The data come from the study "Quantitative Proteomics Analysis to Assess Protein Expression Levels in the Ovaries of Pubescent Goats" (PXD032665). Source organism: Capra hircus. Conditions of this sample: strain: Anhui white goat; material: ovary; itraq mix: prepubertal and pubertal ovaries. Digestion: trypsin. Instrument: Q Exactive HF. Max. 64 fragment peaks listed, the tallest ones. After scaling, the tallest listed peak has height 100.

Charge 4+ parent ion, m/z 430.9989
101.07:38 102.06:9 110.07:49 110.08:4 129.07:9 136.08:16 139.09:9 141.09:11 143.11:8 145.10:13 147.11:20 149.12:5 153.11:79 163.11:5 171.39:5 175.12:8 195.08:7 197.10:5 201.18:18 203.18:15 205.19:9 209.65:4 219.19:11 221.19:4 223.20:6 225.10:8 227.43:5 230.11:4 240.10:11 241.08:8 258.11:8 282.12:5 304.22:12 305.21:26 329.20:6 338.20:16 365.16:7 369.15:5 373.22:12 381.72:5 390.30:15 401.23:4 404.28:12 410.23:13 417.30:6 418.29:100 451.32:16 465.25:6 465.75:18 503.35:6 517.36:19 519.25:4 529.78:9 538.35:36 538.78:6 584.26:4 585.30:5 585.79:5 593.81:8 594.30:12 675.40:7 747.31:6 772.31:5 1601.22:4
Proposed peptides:
#1 (itraq8)-LVQEQGSHSK(itraq8) (0.99)
Chemical formula: C60[13C]14H125N21[15N]2O23; Precursor error: -3.7 ppm; Bonds covered: 8 of 9; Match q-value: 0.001; Order not fixed by the main ion series: E4-Q5
Ion assignments: 418.29 -> b1; 110.07 -> imm(H); 101.07 -> imm(Q); 538.35 -> y2; 517.36 -> b2; 465.75 -> y6-17^2; 338.20 -> y3^2; 451.32 -> y1; 390.30 -> a1; 410.23 -> y5^2; 594.30 -> y8-17^2; 240.10 -> QE-18 internal; 529.78 -> y7-18^2; 102.06 -> imm(E); 593.81 -> y8-18^2; 258.11 -> QE internal; 225.10 -> SH internal; 675.40 -> y3; 329.20 -> y3-18^2; 538.78 -> y7^2; 465.25 -> y6-18^2; 197.10 -> SH-28 internal; 381.72 -> y4^2; 282.12 -> GSH internal; 401.23 -> y5-18^2; 230.11 -> QE-28 internal